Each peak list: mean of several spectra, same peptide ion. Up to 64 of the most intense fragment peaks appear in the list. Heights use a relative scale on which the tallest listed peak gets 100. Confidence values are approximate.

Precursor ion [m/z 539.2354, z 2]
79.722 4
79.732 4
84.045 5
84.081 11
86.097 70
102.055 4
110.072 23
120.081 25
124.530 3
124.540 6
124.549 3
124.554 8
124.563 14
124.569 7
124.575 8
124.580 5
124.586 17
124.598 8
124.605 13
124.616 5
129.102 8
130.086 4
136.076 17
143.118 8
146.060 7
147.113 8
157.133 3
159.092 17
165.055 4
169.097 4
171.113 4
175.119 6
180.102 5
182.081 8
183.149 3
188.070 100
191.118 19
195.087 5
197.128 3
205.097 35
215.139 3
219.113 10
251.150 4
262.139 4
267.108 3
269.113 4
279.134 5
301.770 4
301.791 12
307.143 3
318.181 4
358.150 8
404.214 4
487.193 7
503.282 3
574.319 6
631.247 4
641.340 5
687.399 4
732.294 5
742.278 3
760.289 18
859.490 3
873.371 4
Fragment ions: 205.097 (y1), 318.181 (y2), 358.150 (b3), 487.193 (b4), 631.247 (b6), 760.289 (b7), 873.371 (b8), 742.278 (b7-18), 732.294 (a7), 84.045 (Imm-E-18), 86.097 (Imm-L/I), 102.055 (Imm-E), 110.072 (Imm-H), 136.076 (Imm-Y), 159.092 (Imm-W)
Likeliest peptide: YGHESGEIW
Confidence in the match: 99%
Could also be: none
Calculated mass: 1076.4563 Da; Intensity explained: 35%; Protein match: Fatty acid metabolism regulator protein (fadR, P0A8V6); Position in protein: 215-223; Protein's organism: Escherichia coli; Order not shown by the fragments: Y1-H3, S5-G6

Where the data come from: The sample comes from Escherichia coli. Fragmentation = HCD.